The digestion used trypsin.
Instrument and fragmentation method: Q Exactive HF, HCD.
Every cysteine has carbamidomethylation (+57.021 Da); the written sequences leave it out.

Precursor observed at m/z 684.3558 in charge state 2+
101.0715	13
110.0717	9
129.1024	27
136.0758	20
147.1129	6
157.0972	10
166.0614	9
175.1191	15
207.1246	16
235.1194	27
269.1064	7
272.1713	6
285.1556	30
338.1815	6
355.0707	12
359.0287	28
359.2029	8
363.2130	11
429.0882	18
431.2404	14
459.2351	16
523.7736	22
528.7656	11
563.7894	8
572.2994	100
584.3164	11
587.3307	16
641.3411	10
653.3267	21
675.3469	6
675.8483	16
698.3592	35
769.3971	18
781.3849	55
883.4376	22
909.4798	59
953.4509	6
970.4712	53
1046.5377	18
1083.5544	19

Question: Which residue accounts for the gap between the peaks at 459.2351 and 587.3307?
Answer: The gap amounts to 128.0956; the matching residue is lysine (K) at residue mass 128.0950.

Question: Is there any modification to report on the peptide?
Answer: Yes, cyclisation to pyroglutamate on the N-terminus.

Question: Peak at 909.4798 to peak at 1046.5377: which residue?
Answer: The spacing of 137.0579 matches histidine (H), whose residue mass is 137.0589.

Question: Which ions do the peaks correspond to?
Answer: 175.1191 y1 | 338.1815 y2 | 653.3267 y5 | 781.3849 y6 | 909.4798 y7 | 1046.5377 y8 | 523.7736 y8²⁺ | 572.2994 y9²⁺ | 459.2351 b4 | 587.3307 b5 | 563.7894 y9-NH3²⁺ | 698.3592 b6-NH3 | 431.2404 a4 | 675.3469 p-H2O²⁺ | 675.8483 p-NH3²⁺ | 207.1246 int. PH-CO | 235.1194 int. PH | 363.2130 int. PHK | 101.0715 immonium Q | 110.0717 immonium H | 136.0758 immonium Y

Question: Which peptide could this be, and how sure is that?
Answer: [-17.0265]-QIPHKQESVYR (very high)

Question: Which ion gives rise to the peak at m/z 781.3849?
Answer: The annotation at m/z 781.3849 is y6, which stands for the last 6 residues (QESVYR), charge 1+.

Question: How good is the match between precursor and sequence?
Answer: The m/z should be 684.3570 in theory, so the error is -1.7 ppm.

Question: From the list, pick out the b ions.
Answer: b4 and b5.

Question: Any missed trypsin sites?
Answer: Missed cleavage count: 1; located after K5.